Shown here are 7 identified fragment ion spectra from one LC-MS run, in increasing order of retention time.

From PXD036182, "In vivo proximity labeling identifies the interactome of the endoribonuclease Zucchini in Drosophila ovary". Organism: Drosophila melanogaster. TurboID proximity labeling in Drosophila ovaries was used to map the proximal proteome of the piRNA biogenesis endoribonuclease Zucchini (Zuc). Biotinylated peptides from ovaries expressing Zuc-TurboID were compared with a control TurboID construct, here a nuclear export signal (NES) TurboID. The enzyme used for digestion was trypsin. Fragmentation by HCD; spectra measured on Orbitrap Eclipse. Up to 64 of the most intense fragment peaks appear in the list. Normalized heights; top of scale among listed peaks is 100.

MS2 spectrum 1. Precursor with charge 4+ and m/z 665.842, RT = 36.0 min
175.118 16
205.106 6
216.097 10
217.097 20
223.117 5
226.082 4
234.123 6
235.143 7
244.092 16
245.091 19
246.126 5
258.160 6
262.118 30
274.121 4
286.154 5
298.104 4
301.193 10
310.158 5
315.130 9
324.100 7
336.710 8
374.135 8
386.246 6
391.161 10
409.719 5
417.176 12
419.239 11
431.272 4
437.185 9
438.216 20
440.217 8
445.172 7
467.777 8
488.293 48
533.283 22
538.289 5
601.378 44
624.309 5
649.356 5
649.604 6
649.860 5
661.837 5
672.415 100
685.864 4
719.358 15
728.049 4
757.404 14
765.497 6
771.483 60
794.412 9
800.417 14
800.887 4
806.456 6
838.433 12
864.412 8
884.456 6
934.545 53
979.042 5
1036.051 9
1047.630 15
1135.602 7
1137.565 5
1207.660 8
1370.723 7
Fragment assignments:
175.118  y_1
431.272  y_3
488.293  y_4
601.378  y_5
301.193  y_5++
672.415  y_6
336.710  y_6++
771.483  y_7
386.246  y_7++
934.545  y_8
467.777  y_8++
1047.630  y_9
1207.660  y_10
1370.723  y_11
685.864  y_11++
806.456  y_13++
1036.051  y_17++
1135.602  y_19++
757.404  y_19+++
800.417  y_20+++
838.433  y_21+++
262.118  b_2
391.161  b_3
245.091  b_2-NH3
374.135  b_3-NH3
445.172  b_4-NH3
234.123  a_2
216.097  int(NE-CO)
226.082  int(NE-H2O)
244.092  int(NE)
246.126  int(C[Carbamidomethyl]I-CO)
274.121  int(C[Carbamidomethyl]I)
315.130  int(NEA)
324.100  int(YC[Carbamidomethyl])
437.185  int(LYC[Carbamidomethyl])
ID: FNEAQDESKKLYC[Carbamidomethyl]IYVAIGQKR, near certain, 99%
Formula: C118H186N32O36S
Protein match: ATP synthase subunit alpha, mitochondrial (blw, P35381)
Neutral mass: 2659.339 Da

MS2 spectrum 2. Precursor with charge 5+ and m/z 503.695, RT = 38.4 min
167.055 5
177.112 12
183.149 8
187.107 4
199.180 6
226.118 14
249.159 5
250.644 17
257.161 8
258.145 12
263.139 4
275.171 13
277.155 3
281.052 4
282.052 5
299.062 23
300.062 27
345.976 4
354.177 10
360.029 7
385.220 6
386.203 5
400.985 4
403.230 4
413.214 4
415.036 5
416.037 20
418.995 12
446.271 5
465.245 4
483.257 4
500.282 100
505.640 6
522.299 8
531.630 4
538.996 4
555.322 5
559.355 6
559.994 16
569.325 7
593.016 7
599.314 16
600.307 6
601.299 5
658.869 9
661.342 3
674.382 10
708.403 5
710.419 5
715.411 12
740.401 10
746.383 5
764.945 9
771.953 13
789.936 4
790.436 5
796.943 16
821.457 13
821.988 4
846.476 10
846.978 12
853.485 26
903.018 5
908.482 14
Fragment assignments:
275.171  y_2
403.230  y_3
500.282  y_4
250.644  y_4++
710.419  y_6
599.314  b_5
746.383  b_6
658.869  b_12++
715.411  b_13++
771.953  b_14++
853.485  b_15++
569.325  b_15+++
903.018  b_16++
257.161  y_2-H2O
258.145  y_2-NH3
385.220  y_3-H2O
386.203  y_3-NH3
483.257  y_4-NH3
354.177  int(PQQ)
ID: AREIEFGSKKAVIIYVPIPQQK, very likely, 90%
Formula: C117H192N30O31
Neutral mass: 2513.439 Da

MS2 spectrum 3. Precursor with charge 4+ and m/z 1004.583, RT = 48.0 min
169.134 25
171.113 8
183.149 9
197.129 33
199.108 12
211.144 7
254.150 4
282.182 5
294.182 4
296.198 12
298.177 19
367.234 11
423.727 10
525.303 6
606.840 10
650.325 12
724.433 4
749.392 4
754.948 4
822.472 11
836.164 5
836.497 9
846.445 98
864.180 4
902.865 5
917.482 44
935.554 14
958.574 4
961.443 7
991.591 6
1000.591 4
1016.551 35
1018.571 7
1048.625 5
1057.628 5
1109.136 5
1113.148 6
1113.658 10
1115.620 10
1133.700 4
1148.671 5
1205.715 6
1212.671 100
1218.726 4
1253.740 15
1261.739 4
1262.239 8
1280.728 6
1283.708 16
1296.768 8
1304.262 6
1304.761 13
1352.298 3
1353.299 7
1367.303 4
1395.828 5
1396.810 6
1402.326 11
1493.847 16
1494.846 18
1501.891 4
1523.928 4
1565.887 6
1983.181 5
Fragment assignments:
650.325  y_5
749.392  y_6
846.445  y_7
423.727  y_7++
917.482  y_8
1016.551  y_9
1115.620  y_10
1212.671  y_11
606.840  y_11++
1283.708  y_12
1493.847  y_14
1109.136  y_21++
1304.262  y_24++
197.129  b_2
298.177  b_3
822.472  b_8
1280.728  b_12
1261.739  b_23++
1402.326  b_26++
1000.591  b_28+++
169.134  a_2
171.113  int(VA)
183.149  int(PL-CO)
199.108  int(PT)
211.144  int(PL)
282.182  int(APL)
296.198  int(PVV)
367.234  int(APVV)
525.303  int(PLSLN)
1262.239  b_23++ isotope
1304.761  y_24++ isotope
1494.846  y_14 isotope
ID: VPTPLSLNPVYVKVYKPGKKIEAPLAPVVAPVYSQPR, very likely, 90%
Formula: C191H308N46O48
Protein match: Chorion protein S36 (Cp36, P07182)
Neutral mass: 4014.303 Da

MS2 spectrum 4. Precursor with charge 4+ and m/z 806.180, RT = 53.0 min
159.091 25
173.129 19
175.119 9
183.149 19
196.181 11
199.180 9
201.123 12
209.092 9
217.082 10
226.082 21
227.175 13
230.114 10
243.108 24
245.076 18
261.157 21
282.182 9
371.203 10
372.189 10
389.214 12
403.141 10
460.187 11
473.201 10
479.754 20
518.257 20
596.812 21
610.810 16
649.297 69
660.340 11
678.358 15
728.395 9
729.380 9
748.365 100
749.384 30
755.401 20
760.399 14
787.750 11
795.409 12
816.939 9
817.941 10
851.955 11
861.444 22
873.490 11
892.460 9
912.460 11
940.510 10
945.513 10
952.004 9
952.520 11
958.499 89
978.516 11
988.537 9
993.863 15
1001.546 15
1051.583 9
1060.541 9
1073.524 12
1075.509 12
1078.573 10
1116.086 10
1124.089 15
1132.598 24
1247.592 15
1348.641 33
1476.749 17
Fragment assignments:
261.157  y_2
389.214  y_3
518.257  y_4
649.297  y_5
748.365  y_6
861.444  y_7
958.499  y_8
479.754  y_8++
1073.524  y_9
1247.592  y_11
1348.641  y_12
1476.749  y_13
795.409  y_14++
851.955  y_15++
952.004  y_17++
1001.546  y_18++
940.510  y_25+++
993.863  y_26+++
243.108  b_2
403.141  b_3
610.810  b_10++
660.340  b_11++
760.399  b_13++
816.939  b_14++
873.490  b_15++
1132.598  b_20++
755.401  b_20+++
787.750  b_21+++
371.203  y_3-H2O
372.189  y_3-NH3
226.082  b_2-NH3
1124.089  b_20-NH3++
173.129  int(SL-CO)
199.180  int(LI-CO)
201.123  int(SL)
227.175  int(LI)
460.187  int(C[Carbamidomethyl]EGI)
ID: NQC[Carbamidomethyl]EGIKKYVVSLIIKTSSDPIVMEQNK, near certain, 99%
Formula: C140H237N37O45S2
Protein match: Exportin-1 (emb, Q9TVM2)
Neutral mass: 3220.691 Da

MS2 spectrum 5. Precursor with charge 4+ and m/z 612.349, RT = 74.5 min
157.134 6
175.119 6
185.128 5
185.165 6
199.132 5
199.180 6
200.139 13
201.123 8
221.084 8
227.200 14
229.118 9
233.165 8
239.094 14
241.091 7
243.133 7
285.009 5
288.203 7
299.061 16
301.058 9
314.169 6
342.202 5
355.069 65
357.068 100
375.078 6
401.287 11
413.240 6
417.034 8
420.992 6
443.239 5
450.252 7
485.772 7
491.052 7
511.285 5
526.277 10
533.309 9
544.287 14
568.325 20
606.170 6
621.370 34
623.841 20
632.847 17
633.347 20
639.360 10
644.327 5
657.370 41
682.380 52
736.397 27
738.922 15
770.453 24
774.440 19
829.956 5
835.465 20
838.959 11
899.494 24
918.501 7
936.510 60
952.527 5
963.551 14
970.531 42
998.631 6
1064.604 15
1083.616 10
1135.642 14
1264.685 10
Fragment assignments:
175.119  y_1
288.203  y_2
401.287  y_3
621.370  y_5
736.397  y_6
835.465  y_7
936.510  y_8
1064.604  y_9
1135.642  y_10
568.325  y_10++
1264.685  y_11
632.847  y_11++
682.380  y_12++
738.922  y_13++
774.440  y_14++
838.959  y_15++
443.239  b_3
544.287  b_4
657.370  b_5
770.453  b_6
899.494  b_7
450.252  b_7++
970.531  b_8
485.772  b_8++
1083.616  b_9
918.501  y_8-H2O
623.841  y_11-H2O++
829.956  y_15-H2O++
526.277  b_4-H2O
639.360  b_5-H2O
952.527  b_8-H2O
533.309  b_9-H2O++
157.134  int(AI-CO)
185.128  int(AI)
200.139  int(AK)
201.123  int(TV)
229.118  int(VE)
243.133  int(IE)
314.169  int(IEA)
342.202  int(IVE)
413.240  int(EAIV)
633.347  y_11++ isotope
ID: KWQTLIEAIVEAKTVDGYLLR, near certain, 99%
Formula: C113H184N28O32
Protein match: Small ribosomal subunit protein eS1 (RpS3A, P55830)
Neutral mass: 2445.367 Da

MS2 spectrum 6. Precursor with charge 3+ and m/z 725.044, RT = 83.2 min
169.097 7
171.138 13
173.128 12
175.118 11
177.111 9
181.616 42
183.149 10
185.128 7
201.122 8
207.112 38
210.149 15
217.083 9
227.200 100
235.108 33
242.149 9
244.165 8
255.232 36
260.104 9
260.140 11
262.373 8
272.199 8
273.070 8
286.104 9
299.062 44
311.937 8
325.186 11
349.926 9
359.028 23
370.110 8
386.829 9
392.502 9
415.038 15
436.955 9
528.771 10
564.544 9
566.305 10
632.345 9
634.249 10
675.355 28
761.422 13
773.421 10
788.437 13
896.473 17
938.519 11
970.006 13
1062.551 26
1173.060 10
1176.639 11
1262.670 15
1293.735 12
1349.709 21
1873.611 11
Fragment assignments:
175.118  y_1
761.422  y_7
1062.551  y_10
1262.670  y_12
1349.709  y_13
675.355  y_13++
788.437  y_15++
896.473  y_17++
970.006  y_18++
235.108  b_2
207.112  a_2
ID: SFFSEIISSISDVKLSNSGR, very likely, 90%
Formula: C95H153N25O33
Neutral mass: 2172.110 Da

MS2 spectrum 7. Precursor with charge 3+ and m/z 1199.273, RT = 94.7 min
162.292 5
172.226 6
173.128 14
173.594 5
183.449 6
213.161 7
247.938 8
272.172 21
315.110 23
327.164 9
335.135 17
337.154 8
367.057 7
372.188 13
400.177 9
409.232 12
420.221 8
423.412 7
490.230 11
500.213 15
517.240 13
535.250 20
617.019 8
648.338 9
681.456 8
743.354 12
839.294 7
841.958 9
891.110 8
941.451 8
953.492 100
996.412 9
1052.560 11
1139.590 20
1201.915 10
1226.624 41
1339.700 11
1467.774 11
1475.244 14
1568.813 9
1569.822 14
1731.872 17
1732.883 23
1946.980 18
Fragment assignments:
272.172  y_2
409.232  y_3
743.354  y_6
953.492  y_8
1052.560  y_9
1139.590  y_10
1226.624  y_11
1339.700  y_12
1467.774  y_13
1568.813  y_14
1731.872  y_15
372.188  b_4
535.250  b_5
648.338  b_6
517.240  b_5-H2O
173.128  a_2
335.135  int(GNY)
1569.822  y_14 isotope
1732.883  y_15 isotope
ID: SIGNYIYDVDGNILLDVYTQISSVPLGYNHPR, very likely, 90%
Formula: C163H247N41O51
Neutral mass: 3594.797 Da